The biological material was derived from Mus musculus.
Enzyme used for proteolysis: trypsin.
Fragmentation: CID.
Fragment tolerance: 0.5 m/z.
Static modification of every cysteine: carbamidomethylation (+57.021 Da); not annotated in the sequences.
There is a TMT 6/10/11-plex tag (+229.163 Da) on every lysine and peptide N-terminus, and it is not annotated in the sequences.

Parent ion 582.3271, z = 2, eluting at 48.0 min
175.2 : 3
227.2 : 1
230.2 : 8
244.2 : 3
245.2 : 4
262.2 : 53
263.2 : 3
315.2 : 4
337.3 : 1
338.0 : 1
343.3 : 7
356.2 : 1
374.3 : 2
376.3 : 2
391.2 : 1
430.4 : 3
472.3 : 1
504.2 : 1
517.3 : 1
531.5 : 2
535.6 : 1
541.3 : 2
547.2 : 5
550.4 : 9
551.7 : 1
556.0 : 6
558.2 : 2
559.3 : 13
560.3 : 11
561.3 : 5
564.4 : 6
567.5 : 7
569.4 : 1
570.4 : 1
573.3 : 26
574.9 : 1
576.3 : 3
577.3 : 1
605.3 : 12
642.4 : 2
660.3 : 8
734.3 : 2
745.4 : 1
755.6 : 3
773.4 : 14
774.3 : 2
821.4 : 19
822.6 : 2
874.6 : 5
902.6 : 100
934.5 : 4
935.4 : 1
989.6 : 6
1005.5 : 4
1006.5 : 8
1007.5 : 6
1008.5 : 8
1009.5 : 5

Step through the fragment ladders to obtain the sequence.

Taking the precursor at m/z 582.3271 with its charge of 2+, we get a neutral mass of 1162.640 Da.

y fragments, read from the C-terminus, starting with one water and one proton (19.018):
y1 175.2: +156.2 = R
y2 262.2: +87.0 = S
y? 605.3: +343.1 = a gap, left open
y? 734.3: +129.0 = E
y? 821.4: +87.1 = S
Step from the last y ion to MH+: 342.2 = L/I with the terminal +229.16

b series, N-terminal end first, starting from the mass of a proton (1.007):
b1 343.3: +342.3 = L/I with the terminal +229.16
b2 430.4: +87.1 = S
b3 559.3: +128.9 = E
b4 660.3: +101.0 = T
b5 773.4: +113.1 = L/I
b6 902.6: +129.2 = E
b7 989.6: +87.0 = S
Final b -> MH+ less water: 156.0 = R

Result: ISETIESR, 1162.640 Da (calculated). Telling L from I takes more than these masses.

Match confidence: 0.99
Assigned peaks: y1 175.2; y2-NH3 245.2; y2 262.2; a1 315.2; b1 343.3; b2 430.4; b3 559.3; prec-H2O^2+ 573.3; y5 605.3; b4 660.3; y6 734.3; b5-H2O 755.6; b5 773.4; b5 M+1 774.3; y7 821.4; y7 M+1 822.6; a6 874.6; b6 902.6; b7 989.6